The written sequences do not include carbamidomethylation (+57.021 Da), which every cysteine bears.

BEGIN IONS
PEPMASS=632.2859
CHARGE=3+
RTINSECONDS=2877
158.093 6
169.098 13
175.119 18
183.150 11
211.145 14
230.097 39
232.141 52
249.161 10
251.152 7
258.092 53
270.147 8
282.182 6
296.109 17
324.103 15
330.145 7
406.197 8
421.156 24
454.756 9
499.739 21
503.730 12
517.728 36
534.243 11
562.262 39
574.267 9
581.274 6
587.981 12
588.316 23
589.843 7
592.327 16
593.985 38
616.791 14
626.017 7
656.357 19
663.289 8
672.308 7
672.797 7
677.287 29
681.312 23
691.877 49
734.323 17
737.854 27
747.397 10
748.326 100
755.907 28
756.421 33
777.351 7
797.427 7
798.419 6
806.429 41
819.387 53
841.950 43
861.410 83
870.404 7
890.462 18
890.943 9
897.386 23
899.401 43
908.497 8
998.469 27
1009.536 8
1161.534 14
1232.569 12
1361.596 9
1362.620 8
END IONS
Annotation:
158.093 y1-NH3
175.119 y1
230.097 a2
232.141 y2
251.152 int(HL)
258.092 b2
296.109 int(CY-CO)
324.103 int(CY)
330.145 y3-NH3
406.197 int(YIE)
421.156 b3
499.739 y9++
517.728 b8++
534.243 b4
562.262 y5
574.267 b9++
581.274 y10++
616.791 y11++
663.289 b5
672.308 y12-H2O++
672.797 y12-NH3++
677.287 y6
681.312 y12++
734.323 b6
737.854 y13++
748.326 y7
819.387 y14++
861.410 y8
897.386 b7
899.401 y15++
998.469 y9
1161.534 y10
1232.569 y11
Candidates, best first: {"PCYIEAYHLADTNDGR": "near certain, 99%"}
Mods: only the fixed ones
Calculated mass: 1893.8316 Da
Cleavages seen: 13 of 15
Precursor neutral mass: 1893.836 Da
Order not fixed by the main ion series: T12-D14

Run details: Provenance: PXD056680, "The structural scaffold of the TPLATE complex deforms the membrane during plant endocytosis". Derived from Arabidopsis thaliana. The study determines the structure and flexibility of the plant TPLATE endocytic complex by integrative structural approaches including crosslinking mass spectrometry. The protease here was trypsin.